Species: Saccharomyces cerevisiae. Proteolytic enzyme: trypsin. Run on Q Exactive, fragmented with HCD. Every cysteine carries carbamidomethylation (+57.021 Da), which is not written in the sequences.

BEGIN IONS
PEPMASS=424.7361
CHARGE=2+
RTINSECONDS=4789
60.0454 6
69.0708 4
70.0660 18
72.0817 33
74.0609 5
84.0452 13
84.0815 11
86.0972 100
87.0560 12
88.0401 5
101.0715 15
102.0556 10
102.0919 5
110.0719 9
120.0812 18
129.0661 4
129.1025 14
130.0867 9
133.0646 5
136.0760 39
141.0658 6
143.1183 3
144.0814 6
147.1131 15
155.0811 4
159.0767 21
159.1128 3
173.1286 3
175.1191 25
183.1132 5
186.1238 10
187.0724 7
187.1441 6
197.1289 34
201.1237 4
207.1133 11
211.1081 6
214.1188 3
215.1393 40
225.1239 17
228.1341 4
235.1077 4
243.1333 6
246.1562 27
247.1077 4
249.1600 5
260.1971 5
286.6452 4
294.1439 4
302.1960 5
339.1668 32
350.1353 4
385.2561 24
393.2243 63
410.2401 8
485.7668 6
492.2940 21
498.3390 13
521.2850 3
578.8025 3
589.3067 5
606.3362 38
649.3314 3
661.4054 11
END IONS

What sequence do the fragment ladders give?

From precursor m/z 424.7361 and charge 2+, the neutral mass comes to 847.458 Da.

y series, read from the C-terminus, beginning at water plus a proton (19.018):
y1 175.1191: +156.1013 = R
y2 246.1562: +71.0371 = A
y3 393.2243: +147.0681 = F
y4 492.2940: +99.0697 = V
y5 606.3362: +114.0422 = N
Last y -> MH+ (whole peptide): 242.13 = a gap that may be E + L/I, or K + N (this step gives no order)

Reading, N- to C-terminus: [gap 242.13]NVFAR (unresolved stretches are given as masses).

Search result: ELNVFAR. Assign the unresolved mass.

242.13: EL, 242.127 by calculation
Its calculated mass is 847.455 Da, and the precursor gives 847.458.

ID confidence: almost certain
Ions assigned: imm(L/I) = 86.0972; y3 = 393.2243; a2 = 215.1393; y5 = 606.3362; imm(V) = 72.0817; b3-H2O = 339.1668; y2 = 246.1562; y1 = 175.1191; y4 = 492.2940; imm(F) = 120.0812; b2-H2O = 225.1239; imm(E-H2O) = 84.0452; imm(N) = 87.0560; a1 = 102.0556; internal NV-CO = 186.1238; b2 = 243.1333; y5-NH3 = 589.3067; internal LN = 228.1341; internal NV = 214.1188